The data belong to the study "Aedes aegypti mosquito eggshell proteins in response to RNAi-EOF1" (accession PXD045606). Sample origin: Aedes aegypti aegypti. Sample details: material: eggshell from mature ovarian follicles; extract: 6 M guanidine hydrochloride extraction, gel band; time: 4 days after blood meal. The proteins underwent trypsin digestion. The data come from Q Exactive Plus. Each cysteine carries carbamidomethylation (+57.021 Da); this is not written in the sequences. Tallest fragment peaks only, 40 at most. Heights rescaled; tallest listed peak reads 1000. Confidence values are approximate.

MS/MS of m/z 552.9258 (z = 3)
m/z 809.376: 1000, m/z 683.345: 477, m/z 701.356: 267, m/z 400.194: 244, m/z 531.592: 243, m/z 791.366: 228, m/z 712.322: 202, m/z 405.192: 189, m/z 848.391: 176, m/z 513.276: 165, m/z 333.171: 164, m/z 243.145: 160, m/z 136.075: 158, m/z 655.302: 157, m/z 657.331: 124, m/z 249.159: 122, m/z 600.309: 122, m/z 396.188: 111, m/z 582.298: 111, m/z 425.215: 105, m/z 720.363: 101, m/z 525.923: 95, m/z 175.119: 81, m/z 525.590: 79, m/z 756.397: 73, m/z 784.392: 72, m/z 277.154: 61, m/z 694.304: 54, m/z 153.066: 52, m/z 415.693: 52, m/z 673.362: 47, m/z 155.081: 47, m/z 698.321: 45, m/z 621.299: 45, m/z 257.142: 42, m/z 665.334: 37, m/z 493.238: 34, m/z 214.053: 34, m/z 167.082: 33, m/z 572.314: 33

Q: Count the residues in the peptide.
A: Length: 14 residues.

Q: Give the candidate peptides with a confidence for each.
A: RQDISTM[Oxidation]PGTESYR
Estimated probability: 0.99
Not ruled out: none in contention

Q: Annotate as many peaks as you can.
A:
- 136.075: imm. Y
- 155.081: int PG
- 175.119: y(1)
- 257.142: b(4)^2
- 396.188: y(7)-H2O^2
- 400.194: b(3)
- 405.192: y(7)^2
- 415.693: b(7)-H2O^2
- 425.215: y(3)
- 513.276: b(4)
- 531.592: p-CH4SO^3
- 572.314: a(5)
- 582.298: b(5)-H2O
- 600.309: b(5)
- 655.302: y(5)
- 673.362: a(6)
- 683.345: b(6)-H2O
- 701.356: b(6)
- 712.322: y(6)
- 784.392: b(7)-CH4SO
- 791.366: y(7)-H2O
- 809.376: y(7)
- 848.391: b(7)

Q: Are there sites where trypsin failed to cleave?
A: n = 1; after R1.

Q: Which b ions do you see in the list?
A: b3, b4, b5, b6 and b7.

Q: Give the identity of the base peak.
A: Ion: y(7). m/z: 809.376. Corresponds to the last 7 residues (PGTESYR), charge 1+.

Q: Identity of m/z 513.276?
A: At m/z 513.276: b(4), corresponding to the first 4 residues (RQDI), charge 1+.